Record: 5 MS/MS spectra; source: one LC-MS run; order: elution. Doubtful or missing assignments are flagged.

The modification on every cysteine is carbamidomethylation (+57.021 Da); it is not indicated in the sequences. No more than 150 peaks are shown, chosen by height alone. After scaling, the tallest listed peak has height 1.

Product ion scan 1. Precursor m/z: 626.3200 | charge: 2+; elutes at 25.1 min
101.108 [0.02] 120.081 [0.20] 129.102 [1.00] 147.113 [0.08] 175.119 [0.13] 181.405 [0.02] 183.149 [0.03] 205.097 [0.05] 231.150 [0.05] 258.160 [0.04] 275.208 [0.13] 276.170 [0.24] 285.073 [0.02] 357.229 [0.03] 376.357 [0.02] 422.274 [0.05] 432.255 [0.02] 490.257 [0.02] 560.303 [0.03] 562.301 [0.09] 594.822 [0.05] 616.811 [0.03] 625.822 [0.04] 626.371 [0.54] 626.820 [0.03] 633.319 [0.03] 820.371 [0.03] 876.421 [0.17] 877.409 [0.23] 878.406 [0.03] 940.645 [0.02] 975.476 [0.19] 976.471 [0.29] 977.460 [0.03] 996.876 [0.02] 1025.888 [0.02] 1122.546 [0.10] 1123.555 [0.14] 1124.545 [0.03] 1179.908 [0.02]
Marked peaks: 175.119: y1, 490.257: y4, 820.371: y8, 877.409: y9, 976.471: y10, 1123.555: y11, 276.170: b2, 432.255: b4, 258.160: b2-H2O, 357.229: b3-H2O, 101.108: a1, 120.081: imm F, 878.406: y9 isotope
Peptide call: KFVGGSGQ(deam)VSER
Conf.: fairly high, 90%
PTMs: deamidation on Q8
Bond coverage: 6 of 11
Residues the ladder does not order: G5-Q8, V9-E11

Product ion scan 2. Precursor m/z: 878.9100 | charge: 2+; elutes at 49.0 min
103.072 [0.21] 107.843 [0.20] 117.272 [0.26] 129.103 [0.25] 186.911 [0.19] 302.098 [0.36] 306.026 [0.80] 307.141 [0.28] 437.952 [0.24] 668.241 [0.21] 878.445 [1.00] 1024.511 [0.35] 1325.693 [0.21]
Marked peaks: 307.141: y2, 1024.511: y8, 1325.693: y11, 302.098: b3, 129.103: y1-H2O
Peptide call: DGEETTVEEIKAFCK picked at isotope +1
Conf.: fairly high, 90%
PTMs: only the fixed ones
Bond coverage: 4 of 14
Residues the ladder does not order: D1-E3, T5-V7, E8-F13, C14-K15

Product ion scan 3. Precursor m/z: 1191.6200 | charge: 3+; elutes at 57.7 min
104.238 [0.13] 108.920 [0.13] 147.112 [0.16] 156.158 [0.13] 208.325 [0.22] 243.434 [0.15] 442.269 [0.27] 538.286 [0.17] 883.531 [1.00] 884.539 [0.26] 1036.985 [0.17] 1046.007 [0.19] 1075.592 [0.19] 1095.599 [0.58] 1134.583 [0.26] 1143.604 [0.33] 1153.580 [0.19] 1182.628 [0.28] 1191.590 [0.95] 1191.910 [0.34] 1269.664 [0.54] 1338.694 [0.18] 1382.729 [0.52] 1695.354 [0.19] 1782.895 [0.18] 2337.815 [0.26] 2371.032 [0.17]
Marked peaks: 147.112: y1, 883.531: y8, 442.269: y8++, 1095.599: y10, 1182.628: y11, 1269.664: y12, 1382.729: y13, 1143.604: y22++, 1153.580: y33+++, 1046.007: b20++, 1036.985: b20-H2O++, 884.539: y8 isotope
Peptide call: IGPSEVENALM(ox)EHPAVVETAVISSPDPVRGEVVK picked at isotope +1
Conf.: low, 55%
Alternative assignments: other (low, 45%)

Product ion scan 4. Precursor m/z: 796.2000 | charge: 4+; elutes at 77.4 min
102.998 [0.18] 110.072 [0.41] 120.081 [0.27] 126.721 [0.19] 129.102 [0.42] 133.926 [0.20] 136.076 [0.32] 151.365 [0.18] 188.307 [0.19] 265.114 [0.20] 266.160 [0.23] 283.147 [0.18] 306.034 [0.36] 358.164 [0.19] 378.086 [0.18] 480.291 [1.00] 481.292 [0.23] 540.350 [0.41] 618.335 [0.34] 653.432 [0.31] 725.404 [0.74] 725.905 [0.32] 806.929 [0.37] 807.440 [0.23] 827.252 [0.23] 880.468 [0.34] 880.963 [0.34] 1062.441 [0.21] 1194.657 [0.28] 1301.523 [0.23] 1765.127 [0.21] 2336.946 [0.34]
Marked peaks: 480.291: y4, 618.335: y11++, 725.404: y13++, 806.929: y14++, 880.468: y15++, 540.350: b5, 653.432: b6, 1194.657: b11, 129.102: y1-H2O, 266.160: y2-H2O, 110.072: imm H, 120.081: imm F, 136.076: imm Y, 481.292: y4 isotope, 725.905: y13++ isotope, 880.963: y15++ isotope
Peptide call: IKQGLLPSLEDLLFYTIAEGQEKIPVHK picked at isotope +2
Conf.: fairly high, 90%
PTMs: none
Bond coverage: 8 of 27
Residues the ladder does not order: I1-L5, P7-D11, T16-I17, A18-I24, P25-K28

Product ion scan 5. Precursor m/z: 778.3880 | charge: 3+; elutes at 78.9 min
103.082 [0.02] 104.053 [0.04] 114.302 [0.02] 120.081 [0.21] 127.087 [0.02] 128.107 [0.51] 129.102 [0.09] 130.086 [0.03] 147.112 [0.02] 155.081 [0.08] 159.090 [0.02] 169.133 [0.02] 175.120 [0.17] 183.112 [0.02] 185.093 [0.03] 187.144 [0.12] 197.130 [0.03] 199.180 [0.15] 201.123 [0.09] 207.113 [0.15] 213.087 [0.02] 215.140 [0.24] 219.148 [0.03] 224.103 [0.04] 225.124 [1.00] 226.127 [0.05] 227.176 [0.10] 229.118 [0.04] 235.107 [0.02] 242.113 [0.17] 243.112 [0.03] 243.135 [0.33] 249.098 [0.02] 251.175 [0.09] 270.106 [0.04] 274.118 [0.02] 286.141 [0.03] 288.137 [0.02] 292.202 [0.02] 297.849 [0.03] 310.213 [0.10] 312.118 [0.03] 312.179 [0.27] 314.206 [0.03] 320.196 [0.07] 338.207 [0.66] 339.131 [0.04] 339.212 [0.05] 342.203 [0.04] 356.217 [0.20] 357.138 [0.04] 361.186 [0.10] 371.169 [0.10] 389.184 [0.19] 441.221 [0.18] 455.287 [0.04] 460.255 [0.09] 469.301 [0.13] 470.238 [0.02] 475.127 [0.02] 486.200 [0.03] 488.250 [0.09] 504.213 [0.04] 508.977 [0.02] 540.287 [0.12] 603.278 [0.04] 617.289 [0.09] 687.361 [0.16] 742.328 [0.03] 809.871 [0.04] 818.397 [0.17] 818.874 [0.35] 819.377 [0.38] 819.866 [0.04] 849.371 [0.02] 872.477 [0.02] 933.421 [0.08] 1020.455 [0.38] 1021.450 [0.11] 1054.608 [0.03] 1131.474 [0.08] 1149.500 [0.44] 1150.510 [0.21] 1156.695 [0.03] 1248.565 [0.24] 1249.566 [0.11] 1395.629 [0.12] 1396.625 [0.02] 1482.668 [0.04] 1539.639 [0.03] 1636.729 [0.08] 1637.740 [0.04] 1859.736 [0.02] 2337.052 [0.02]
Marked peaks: 175.120: y1, 312.179: y2, 441.221: y3, 540.287: y4, 687.361: y5, 818.397: y6, 933.421: y7, 1020.455: y8, 1149.500: y9, 1248.565: y10, 1395.629: y11, 1482.668: y12, 1636.729: y14, 818.874: y14++, 243.135: b2, 356.217: b3, 469.301: b4, 1131.474: y9-H2O, 809.871: y14-H2O++, 225.124: b2-H2O, 338.207: b3-H2O, 128.107: a1, 215.140: a2, 127.087: internal-PG-CO, 155.081: internal-PG, 183.112: internal-SL-H2O, 185.093: internal-DP-CO, 199.180: internal-LL-CO, 201.123: internal-SL, 207.113: internal-SF-CO, 213.087: internal-DP, 224.103: internal-PGS-H2O, 227.176: internal-LL, 229.118: internal-LD, 235.107: internal-SF, 242.113: internal-PGS, 270.106: internal-DPG, 314.206: internal-SLL, 342.203: internal-LLD, 357.138: internal-DPGS, 389.184: internal-PGSF, 455.287: internal-LLLD, 488.250: internal-PGSFV, 617.289: internal-PGSFVE, 104.053: imm M, 120.081: imm F, 226.127: b2-H2O isotope, 339.212: b3-H2O isotope, 819.377: y14++ isotope, 1021.450: y8 isotope, 1150.510: y9 isotope, 1249.566: y10 isotope, 1396.625: y11 isotope, 1637.740: y14 isotope
Peptide call: (ac)-ISLLLDPGSFVESDMFVEHR
Conf.: fairly high, 90%
PTMs: acetylation on the N-terminus
Bond coverage: 16 of 19
Residues the ladder does not order: I1-S2, L5-D6, P7-G8

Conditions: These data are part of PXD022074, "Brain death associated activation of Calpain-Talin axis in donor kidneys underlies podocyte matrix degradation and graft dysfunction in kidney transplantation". The sample was prepared from Homo sapiens. Sample conditions: run type: fraction series; material: kidney cortex biopsy, pooled; fraction: gel slice 12. Cleaved with trypsin. These spectra were measured on Q Exactive HF.